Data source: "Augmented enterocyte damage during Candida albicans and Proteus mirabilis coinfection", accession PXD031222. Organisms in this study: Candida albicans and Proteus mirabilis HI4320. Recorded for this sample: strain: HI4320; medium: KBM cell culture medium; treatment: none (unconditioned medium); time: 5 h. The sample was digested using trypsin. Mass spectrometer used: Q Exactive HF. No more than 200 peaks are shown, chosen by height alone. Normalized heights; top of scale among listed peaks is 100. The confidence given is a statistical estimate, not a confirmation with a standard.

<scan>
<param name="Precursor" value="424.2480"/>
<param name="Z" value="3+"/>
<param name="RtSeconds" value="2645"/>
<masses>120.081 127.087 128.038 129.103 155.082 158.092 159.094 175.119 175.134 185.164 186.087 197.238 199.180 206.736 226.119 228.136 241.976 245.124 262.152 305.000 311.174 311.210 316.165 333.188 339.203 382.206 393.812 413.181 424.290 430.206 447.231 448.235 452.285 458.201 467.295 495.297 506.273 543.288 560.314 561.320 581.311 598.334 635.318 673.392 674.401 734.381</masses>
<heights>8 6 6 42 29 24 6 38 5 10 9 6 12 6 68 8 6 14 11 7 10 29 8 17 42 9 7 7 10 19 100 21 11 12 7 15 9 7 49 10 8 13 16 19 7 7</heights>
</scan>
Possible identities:
1. MKPGAILINASR (98%)
Modified residues: none
Matched intensity: 69%
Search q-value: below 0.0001
Source protein: D-3-phosphoglycerate dehydrogenase (serA, B4F0P9)
Taxon: Proteus mirabilis
Order taken from the database: M1-I6
Peak assignments: y1 = 175.119, y2 = 262.152, y3 = 333.188, y4 = 447.231, y5 = 560.314, y6 = 673.392, b6 = 598.334, y1-17 = 158.092, y2-17 = 245.124, y3-17 = 316.165, y4-17 = 430.206, y5-17 = 543.288, b6-17 = 581.311, PG-28 internal = 127.087, PG internal = 155.082, NA internal = 186.087, PGA internal = 226.119, IN internal = 228.136, PGAI internal = 339.203, PGAIL internal = 452.285, y1-17 isotope = 159.094, y4 isotope = 448.235, y5 isotope = 561.320, y6 isotope = 674.401